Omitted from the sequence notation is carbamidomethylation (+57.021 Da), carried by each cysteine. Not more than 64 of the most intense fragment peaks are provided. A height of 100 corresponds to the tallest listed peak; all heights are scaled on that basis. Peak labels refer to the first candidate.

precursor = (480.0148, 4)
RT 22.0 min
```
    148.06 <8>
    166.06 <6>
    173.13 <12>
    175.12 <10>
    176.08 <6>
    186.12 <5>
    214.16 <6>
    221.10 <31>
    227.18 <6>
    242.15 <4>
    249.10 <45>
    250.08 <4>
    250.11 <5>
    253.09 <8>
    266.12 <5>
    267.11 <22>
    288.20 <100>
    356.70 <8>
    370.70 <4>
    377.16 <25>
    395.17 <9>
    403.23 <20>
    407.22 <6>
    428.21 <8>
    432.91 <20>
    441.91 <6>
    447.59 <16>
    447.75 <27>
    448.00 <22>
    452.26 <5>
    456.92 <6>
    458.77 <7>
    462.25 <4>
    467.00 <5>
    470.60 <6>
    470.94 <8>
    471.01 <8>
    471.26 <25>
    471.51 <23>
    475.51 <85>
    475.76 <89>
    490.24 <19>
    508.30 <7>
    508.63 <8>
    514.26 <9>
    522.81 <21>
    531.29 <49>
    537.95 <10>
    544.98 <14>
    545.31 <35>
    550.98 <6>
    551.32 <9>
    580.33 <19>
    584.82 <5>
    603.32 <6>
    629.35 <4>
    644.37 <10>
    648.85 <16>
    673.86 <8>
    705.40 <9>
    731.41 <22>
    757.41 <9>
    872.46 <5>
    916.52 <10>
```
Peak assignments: y1 +R at 175.12 | y2 +L at 288.20 | y3 +D at 403.23 | y4 +Q at 531.29 | y5 +I at 644.37 | y6 +S at 731.41 | y8 +GK at 916.52 | y8++ at 458.77 | y9++ +K at 522.81 | y10++ +D at 580.33 | y11++ +H at 648.85 | y11+++ at 432.91 | y12++ +L at 705.40 | y12+++ at 470.60 | y13+++ +L at 508.30 | y14+++ +Q at 550.98 | y15++++ +H at 447.75 | b2 +EH at 267.11 | b3 +Q at 395.17 | y4-NH3 at 514.26 | b2-H2O at 249.10 | b3-H2O at 377.16 | b4-H2O at 490.24 | b5-H2O at 603.32 | b6-H2O++ at 370.70 | b7-H2O++ at 428.21 | b10-H2O++ at 584.82 | p-H2O++++ at 475.51 | p-NH3++++ at 475.76 | KG internal at 186.12 | QL-CO internal at 214.16 | LL internal at 227.18 | QL internal at 242.15 | HD internal at 253.09 | HQ internal at 266.12 | y15++++ iso1 at 448.00 | y12+++ iso1 at 470.94 | y13+++ iso1 at 508.63 | y14+++ iso1 at 551.32
Peptide matches:
* EHQLLHDKGKSIQDLR (99%)
Modifications: none; Chemical formula: C82H137N27O26; Precursor mass error: +3.8 ppm; Protein: Parathyroid hormone-related protein (PTHLH, P12272); Location: 40-55; Stretches of unproven order: G9-K10

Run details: Species sampled: Homo sapiens. Sample details: material: breast milk. Fragmentation used: HCD.